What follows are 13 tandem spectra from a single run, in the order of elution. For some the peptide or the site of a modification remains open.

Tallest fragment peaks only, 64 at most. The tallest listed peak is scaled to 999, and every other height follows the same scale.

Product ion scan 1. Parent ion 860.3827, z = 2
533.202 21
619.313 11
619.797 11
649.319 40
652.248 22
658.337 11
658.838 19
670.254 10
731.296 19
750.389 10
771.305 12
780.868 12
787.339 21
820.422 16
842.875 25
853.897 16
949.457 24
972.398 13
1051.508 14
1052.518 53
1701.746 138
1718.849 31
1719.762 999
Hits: {"C[+57.0215]EDKHTEAVTC[+57.0215]ELK": "90%"}
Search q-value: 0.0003
Annotation:
820.422 y7
949.457 y8
658.337 y11^2
533.202 b4
670.254 b5
771.305 b6
787.339 b13^2
652.248 b5-H2O
1719.762 precursor

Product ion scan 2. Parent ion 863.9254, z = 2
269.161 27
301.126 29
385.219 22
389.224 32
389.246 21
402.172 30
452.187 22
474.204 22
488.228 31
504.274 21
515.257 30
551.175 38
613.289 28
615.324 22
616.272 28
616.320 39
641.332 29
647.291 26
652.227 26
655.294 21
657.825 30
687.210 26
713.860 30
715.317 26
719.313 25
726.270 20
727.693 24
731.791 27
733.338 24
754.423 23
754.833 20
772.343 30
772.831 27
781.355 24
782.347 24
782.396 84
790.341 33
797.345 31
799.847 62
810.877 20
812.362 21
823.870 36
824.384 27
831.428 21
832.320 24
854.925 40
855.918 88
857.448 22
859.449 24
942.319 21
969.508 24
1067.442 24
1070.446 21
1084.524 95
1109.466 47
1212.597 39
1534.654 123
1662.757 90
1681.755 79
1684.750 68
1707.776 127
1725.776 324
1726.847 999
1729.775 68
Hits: {"YHTLQDSQLHDTLR": "90%"}
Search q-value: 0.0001
Annotation:
389.246 y3
504.274 y4
641.332 y5
754.423 y6
969.508 y8
1084.524 y9
1212.597 y10
713.860 y12^2
782.396 y13^2
301.126 b2
402.172 b3
515.257 b4
854.925 precursor-H2O^2
1726.847 precursor

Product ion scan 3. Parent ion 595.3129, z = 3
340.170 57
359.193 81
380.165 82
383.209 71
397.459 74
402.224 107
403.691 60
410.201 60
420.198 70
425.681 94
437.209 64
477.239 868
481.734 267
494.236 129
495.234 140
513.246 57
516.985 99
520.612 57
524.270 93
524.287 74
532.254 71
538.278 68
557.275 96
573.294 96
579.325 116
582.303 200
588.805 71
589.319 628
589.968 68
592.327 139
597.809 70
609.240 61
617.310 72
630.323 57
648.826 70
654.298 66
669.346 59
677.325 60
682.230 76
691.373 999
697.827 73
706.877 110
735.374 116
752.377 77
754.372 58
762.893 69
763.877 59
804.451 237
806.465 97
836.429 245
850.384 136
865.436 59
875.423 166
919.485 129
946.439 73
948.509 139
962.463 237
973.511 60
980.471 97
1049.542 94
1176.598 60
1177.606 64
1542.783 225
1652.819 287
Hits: {"LQLDHQTGSLTITNSR": "99%"}
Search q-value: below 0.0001
Annotation:
477.239 y4
691.373 y6
804.451 y7
948.509 y9
1049.542 y10
1177.606 y11
589.319 y11^2
1542.783 y14
735.374 b6
836.429 b7
980.471 b9
597.809 b11^2
573.294 y5-NH3
648.826 y12-H2O^2
762.893 y14-H2O^2
1652.819 y15-H2O
359.193 b6-H2O^2
410.201 b7-NH3^2
875.423 b8-H2O
962.463 b9-H2O
481.734 b9-H2O^2
538.278 b10-H2O^2
1176.598 b11-H2O
588.805 b11-H2O^2
494.236 internal-QLDH

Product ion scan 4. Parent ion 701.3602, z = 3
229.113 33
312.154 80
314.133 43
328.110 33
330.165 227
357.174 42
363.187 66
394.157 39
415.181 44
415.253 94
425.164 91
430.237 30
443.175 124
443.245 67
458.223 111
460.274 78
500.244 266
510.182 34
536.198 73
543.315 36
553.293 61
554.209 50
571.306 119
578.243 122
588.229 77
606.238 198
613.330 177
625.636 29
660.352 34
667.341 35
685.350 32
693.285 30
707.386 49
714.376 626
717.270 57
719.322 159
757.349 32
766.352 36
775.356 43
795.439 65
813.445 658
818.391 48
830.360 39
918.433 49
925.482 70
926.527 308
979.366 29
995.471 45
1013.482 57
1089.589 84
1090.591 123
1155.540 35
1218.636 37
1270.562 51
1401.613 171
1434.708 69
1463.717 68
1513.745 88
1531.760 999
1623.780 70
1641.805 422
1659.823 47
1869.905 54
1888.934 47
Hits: {"LTDLQPDTEYIVTLHSEK": "99%"}
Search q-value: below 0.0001
Annotation:
363.187 y3
500.244 y4
613.330 y5
714.376 y6
813.445 y7
926.527 y8
1089.589 y9
1218.636 y10
660.352 y11^2
1434.708 y12
1531.760 y13
1659.823 y14
330.165 b3
443.245 b4
571.306 b5
1013.482 b9
795.439 y7-H2O
1513.745 y13-H2O
1641.805 y14-H2O
1869.905 y16-H2O
312.154 b3-H2O
553.293 b5-H2O
766.352 b7-NH3
995.471 b9-H2O
415.253 a4
543.315 a5
314.133 internal-PDT
357.174 internal-DLQ
394.157 internal-TEY
443.175 internal-PDTE
458.223 internal-TDLQ
606.238 internal-PDTEY
719.322 internal-PDTEYI

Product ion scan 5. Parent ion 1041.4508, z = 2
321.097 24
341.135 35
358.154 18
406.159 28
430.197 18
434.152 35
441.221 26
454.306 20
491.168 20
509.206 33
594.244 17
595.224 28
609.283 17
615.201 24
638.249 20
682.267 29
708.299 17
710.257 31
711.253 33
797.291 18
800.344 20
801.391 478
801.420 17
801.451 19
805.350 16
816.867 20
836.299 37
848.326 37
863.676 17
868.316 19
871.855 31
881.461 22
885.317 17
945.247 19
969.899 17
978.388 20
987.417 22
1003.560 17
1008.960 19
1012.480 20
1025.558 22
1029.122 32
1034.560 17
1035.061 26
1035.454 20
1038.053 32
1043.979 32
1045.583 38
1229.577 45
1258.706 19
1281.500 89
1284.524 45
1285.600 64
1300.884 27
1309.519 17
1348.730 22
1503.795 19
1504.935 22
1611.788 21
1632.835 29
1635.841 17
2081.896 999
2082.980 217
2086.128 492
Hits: {"C[+57.0215]C[+57.0215]IFESGPAC[+57.0215]VPPVSMDR": "60%"}
Annotation:
801.391 y7
1285.600 y12
434.152 b3
710.257 b5
797.291 b6
1281.500 b11
836.299 b7-H2O
406.159 a3
682.267 a5
2081.896 precursor

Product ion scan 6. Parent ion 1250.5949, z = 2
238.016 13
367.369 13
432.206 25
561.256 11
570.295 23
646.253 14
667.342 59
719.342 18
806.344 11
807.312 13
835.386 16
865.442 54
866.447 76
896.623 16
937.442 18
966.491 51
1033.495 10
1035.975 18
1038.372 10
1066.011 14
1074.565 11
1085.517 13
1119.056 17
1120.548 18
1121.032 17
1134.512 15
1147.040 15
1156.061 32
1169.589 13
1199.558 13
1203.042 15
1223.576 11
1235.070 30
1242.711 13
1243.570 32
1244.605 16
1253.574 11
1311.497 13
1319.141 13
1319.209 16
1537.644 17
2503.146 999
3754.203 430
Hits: {"VC[+57.0215]NKGTC[+57.0215]GTGLC[+57.0215]LLTPTPPYYK": "60%"}
Annotation:
570.295 y4
667.342 y5
865.442 y7
966.491 y8
646.253 b12-NH3^2

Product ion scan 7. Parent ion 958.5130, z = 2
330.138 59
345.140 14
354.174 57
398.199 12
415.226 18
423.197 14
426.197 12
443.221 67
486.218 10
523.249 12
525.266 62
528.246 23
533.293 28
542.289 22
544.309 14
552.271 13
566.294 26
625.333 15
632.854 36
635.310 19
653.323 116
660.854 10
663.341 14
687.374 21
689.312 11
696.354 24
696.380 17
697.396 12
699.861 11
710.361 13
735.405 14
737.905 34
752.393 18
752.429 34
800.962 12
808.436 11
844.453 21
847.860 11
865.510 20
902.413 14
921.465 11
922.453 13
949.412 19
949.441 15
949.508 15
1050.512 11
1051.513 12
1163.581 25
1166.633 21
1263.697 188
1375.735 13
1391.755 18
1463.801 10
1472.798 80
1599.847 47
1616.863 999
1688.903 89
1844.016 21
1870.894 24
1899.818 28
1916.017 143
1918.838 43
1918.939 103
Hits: {"DLAPGAQPPFLLYGTEVK": "90%"}
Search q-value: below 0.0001
Annotation:
533.293 y5
696.354 y6
1166.633 y10
1263.697 y11
1391.755 y12
696.380 y12^2
1616.863 y15
844.453 y16^2
525.266 b6
653.323 b7
687.374 y12-H2O^2
1599.847 y15-NH3
635.310 b7-H2O
625.333 a7
949.508 precursor-H2O^2
1916.017 precursor
354.174 internal-PGAQ
Probable second peptide in the scan: SNQLPLVIEFTEQTAPK (2+), giving b3 330.138, b4 443.221, y5 544.309, b7 752.429, b8 865.510, y8 921.465, y9 1050.512, y12 1375.735, y13 1472.798

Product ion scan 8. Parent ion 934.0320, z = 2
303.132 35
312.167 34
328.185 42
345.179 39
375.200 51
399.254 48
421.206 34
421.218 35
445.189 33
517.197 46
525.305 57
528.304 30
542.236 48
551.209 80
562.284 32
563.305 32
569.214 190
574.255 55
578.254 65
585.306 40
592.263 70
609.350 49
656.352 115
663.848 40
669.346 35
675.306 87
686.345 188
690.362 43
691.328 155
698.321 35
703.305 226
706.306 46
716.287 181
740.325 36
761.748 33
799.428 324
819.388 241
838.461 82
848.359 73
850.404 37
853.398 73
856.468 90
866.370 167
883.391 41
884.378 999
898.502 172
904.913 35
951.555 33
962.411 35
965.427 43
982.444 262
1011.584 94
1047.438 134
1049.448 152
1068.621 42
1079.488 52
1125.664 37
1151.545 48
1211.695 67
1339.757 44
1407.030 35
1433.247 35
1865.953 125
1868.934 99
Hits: {"IDVVTQSLLVLPEGVER": "90%"}
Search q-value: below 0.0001
Annotation:
686.345 y6
799.428 y7
898.502 y8
1011.584 y9
1211.695 y11
1339.757 y12
328.185 b3
528.304 b5
656.352 b6
856.468 b8
1068.621 b10
838.461 b8-H2O
951.555 b9-H2O

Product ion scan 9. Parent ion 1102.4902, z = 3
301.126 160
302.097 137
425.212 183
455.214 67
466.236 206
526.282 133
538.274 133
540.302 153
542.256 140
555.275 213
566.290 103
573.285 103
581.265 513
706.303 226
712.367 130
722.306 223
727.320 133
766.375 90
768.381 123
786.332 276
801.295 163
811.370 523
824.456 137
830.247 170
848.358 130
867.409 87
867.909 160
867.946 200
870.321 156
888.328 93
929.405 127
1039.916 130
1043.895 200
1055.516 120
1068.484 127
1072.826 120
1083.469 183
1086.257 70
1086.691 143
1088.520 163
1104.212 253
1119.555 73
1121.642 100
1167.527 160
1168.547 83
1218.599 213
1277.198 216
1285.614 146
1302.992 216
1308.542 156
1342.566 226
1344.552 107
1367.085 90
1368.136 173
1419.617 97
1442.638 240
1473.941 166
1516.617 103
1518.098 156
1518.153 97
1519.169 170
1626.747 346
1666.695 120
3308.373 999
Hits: {"QTETLPC[+57.0215]DDPVDAELPDEIVSDDAVDSGFR": "60%"}
Annotation:
466.236 y4
581.265 y5
1167.527 y11
811.370 y15^2
867.909 y16^2
1367.085 y25^2
573.285 b5
555.275 b5-H2O
1666.695 b15-H2O
302.097 internal-DDA
455.214 internal-ELPD

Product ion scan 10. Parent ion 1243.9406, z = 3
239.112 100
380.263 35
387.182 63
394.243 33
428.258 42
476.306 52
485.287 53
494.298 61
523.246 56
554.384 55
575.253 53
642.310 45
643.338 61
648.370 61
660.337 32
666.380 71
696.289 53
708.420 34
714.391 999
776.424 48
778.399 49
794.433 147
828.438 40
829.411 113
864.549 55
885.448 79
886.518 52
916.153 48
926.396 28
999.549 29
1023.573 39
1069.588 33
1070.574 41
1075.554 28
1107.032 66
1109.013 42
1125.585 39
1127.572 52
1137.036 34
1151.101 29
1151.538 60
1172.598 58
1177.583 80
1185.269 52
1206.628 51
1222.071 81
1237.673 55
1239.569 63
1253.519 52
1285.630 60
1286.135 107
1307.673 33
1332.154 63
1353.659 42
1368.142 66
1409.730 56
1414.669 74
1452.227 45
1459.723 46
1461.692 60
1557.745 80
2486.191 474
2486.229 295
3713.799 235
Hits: {"SPPVITAQPESVTTFSADDITLTC[+57.0215]EAIGNPPPTFR": "90%"}
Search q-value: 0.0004
Annotation:
714.391 y6
828.438 y7
885.448 y8
1069.588 y10
1459.723 y13
494.298 b5
666.380 b7
794.433 b8
1206.628 b12
1307.673 b13
648.370 b7-H2O
776.424 b8-H2O

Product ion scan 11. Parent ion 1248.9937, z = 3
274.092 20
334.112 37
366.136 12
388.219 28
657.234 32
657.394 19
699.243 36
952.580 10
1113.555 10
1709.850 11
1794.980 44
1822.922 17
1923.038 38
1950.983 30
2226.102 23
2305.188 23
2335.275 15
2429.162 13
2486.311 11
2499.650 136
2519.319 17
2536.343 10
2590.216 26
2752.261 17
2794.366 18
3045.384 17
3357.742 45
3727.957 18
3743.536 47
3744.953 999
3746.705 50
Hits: {"IHVEVQQDLFSNGELIQPSGLTLGGC[+57.0215]PVVGLVPGSK": "90%"}
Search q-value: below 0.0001
Annotation:
388.219 y4
657.394 y7
952.580 y10
1794.980 y19
1923.038 y20
2335.275 y24
2536.343 y26
1709.850 b15
1822.922 b16
1950.983 b17
2305.188 b21
2519.319 b23
3357.742 b32
3744.953 precursor

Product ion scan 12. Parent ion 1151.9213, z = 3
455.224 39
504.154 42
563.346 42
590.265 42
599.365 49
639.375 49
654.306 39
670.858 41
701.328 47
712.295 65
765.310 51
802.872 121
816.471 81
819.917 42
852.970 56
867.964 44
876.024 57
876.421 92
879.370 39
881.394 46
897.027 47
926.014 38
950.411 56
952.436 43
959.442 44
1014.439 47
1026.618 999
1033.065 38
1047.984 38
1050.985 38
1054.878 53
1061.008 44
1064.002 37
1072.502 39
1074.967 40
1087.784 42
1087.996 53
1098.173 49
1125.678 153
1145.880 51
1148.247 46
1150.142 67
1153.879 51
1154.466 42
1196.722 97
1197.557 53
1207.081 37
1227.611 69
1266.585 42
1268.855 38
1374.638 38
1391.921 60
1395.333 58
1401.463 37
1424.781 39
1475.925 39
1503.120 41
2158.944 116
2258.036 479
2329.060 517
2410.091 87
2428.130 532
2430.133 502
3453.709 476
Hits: {"RIYEDSDADLQLQGFYDEVAVPLLSDIQLK": "90%"}
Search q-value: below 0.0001
Annotation:
816.471 y7
1026.618 y9
1125.678 y10
563.346 y10^2
1196.722 y11
879.370 b7
950.411 b8
802.872 b14^2
876.421 b15^2
2158.944 b18
2258.036 b19
2329.060 b20
2428.130 b21
701.328 b12-H2O^2
2410.091 b21-H2O
3453.709 precursor

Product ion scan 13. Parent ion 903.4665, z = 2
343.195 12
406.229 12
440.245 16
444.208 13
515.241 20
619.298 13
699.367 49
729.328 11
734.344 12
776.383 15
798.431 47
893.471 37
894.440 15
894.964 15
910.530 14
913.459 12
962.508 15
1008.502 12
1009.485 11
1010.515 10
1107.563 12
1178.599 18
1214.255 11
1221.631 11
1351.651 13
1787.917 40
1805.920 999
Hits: {"KEADALAVDGGEVYIAGK": "90%"}
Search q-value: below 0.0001
Annotation:
893.471 y9
1008.502 y10
1107.563 y11
1178.599 y12
444.208 b4
515.241 b5
699.367 b7
798.431 b8
913.459 b9
1009.485 b11-H2O
619.298 b13-H2O^2
1805.920 precursor

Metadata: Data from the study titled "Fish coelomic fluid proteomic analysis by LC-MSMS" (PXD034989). Protease used: trypsin. Data were collected on timsTOF Pro.